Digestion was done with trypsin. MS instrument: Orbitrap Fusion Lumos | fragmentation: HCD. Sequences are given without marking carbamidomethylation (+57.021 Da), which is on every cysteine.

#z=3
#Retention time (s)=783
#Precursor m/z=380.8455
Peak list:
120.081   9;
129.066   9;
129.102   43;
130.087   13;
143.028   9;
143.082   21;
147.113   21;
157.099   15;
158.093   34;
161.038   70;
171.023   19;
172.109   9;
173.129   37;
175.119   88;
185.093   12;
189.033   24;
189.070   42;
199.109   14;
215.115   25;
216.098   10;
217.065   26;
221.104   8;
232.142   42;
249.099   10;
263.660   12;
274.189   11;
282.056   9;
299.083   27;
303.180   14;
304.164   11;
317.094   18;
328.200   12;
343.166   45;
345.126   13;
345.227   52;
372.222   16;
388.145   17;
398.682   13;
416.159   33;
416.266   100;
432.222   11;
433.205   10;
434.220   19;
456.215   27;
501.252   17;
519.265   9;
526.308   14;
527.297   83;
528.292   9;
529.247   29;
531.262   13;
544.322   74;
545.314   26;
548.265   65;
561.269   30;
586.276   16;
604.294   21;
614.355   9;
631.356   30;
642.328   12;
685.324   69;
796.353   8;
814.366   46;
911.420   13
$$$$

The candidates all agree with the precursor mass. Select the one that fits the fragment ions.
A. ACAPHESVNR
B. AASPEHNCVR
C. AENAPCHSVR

AASPEHNCVR, candidate B.

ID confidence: 99%
Explained peaks:
143.08,b2
158.09,y1-NH3
175.12,y1
274.19,y2
343.17,y5++
398.68,y6-H2O++
434.22,y3
456.22,b5
548.27,y4
685.32,y5
796.35,y6-H2O
814.37,y6
911.42,y7